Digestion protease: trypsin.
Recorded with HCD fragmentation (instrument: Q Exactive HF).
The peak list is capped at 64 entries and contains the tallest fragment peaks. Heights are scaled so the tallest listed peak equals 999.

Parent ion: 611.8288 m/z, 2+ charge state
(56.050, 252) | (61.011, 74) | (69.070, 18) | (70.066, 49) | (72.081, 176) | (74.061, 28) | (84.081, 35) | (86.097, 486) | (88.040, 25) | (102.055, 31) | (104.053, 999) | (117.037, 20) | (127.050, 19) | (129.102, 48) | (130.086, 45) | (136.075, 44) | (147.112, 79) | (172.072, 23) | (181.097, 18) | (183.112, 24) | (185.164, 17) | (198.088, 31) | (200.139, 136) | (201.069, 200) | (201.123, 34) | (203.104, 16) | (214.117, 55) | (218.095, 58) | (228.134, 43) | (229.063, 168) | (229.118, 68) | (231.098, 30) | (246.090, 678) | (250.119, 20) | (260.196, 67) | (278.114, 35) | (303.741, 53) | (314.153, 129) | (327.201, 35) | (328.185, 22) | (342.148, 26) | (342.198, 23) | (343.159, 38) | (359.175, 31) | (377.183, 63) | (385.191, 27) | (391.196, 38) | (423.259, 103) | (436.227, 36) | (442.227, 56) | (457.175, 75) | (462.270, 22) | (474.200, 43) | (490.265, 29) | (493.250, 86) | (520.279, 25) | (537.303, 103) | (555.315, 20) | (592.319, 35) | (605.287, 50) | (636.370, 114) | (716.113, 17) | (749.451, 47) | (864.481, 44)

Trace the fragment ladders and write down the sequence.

The precursor, m/z 611.8288 with charge state 2+, has neutral mass 1221.643 Da.

y series | from C-terminus | start H2O + H+ (19.018):
y1 147.112: +128.094 = K
y2 260.196: +113.084 = L/I
y3 423.259: +163.063 = Y
y4 537.303: +114.044 = N
y5 636.370: +99.067 = V
y6 749.451: +113.081 = L/I
y7 864.481: +115.030 = D
MH+ - last y ion: 358.17 = an unread stretch

Reading the b ions from the N-terminus, with a proton (1.007) as the start:
b2 246.090: +245.083 = a gap (could be M + N, in either order)
b3 359.175: +113.085 = L/I
b4 474.200: +115.025 = D

These singly charged ions give only part of the sequence: {245.083}LDLVNYLK. L = Leu or Ile.

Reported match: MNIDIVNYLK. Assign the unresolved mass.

- MN: calculated 245.083, observed 245.083
Total: 1221.643 Da calculated, 1221.643 Da from the precursor.

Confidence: firm
Marked peaks: y1 147.11 | y2 260.20 | y3 423.26 | y4 537.30 | y5 636.37 | y6 749.45 | y7 864.48 | b2 246.09 | b3 359.18 | b4 474.20 | y1-H2O 129.10 | y1-NH3 130.09 | y4-NH3 520.28 | b2-NH3 229.06 | b3-NH3 342.15 | b4-NH3 457.18 | a2 218.10 | int. NI-CO 200.14 | int. ID-CO 201.12 | int. VN 214.12 | int. NI 228.13 | int. ID 229.12 | int. NY-CO 250.12 | int. NY 278.11 | int. IVN 327.20 | int. DIV 328.19 | int. IDI 342.20 | int. NID 343.16 | int. VNY 377.18 | int. NYL 391.20 | int. DIVN 442.23 | int. IVNY 490.27 | immonium V 72.08 | immonium K-NH3 84.08 | immonium L/I 86.10 | immonium D 88.04 | immonium M 104.05 | immonium Y 136.08